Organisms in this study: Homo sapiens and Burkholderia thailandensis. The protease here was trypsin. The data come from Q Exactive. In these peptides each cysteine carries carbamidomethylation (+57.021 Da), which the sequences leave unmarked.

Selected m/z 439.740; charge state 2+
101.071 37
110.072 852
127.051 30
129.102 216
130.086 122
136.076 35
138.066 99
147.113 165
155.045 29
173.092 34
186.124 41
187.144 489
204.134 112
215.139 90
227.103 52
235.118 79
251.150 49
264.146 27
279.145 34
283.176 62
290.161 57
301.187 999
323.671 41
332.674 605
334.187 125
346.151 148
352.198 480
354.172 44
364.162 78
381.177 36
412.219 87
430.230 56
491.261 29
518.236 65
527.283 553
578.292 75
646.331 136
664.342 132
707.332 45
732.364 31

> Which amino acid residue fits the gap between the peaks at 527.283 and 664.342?
The observed gap, 137.059, agrees with the residue mass of histidine (H), 137.059.

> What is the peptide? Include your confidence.
  TLHPEPGK, probability 99%

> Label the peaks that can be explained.
147.113 y1; 204.134 y2; 301.187 y3; 430.230 y4; 527.283 y5; 264.146 y5(2+); 664.342 y6; 332.674 y6(2+); 215.139 b2; 352.198 b3; 578.292 b5; 732.364 b7; 129.102 y1-H2O; 130.086 y1-NH3; 186.124 y2-H2O; 283.176 y3-H2O; 412.219 y4-H2O; 646.331 y6-H2O; 323.671 y6-H2O(2+); 334.187 b3-H2O; 187.144 a2; 227.103 internal PE; 235.118 internal HP; 251.150 internal LH; 346.151 internal HPE-H2O; 364.162 internal HPE; 381.177 internal PEPG; 110.072 imm. H

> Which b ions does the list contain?
b2, b3, b5 and b7.

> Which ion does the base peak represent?
m/z 301.187 is due to y3, that is, the last 3 residues (PGK), charge 1+.

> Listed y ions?
y1, y2, y3, y4, y5 and y6.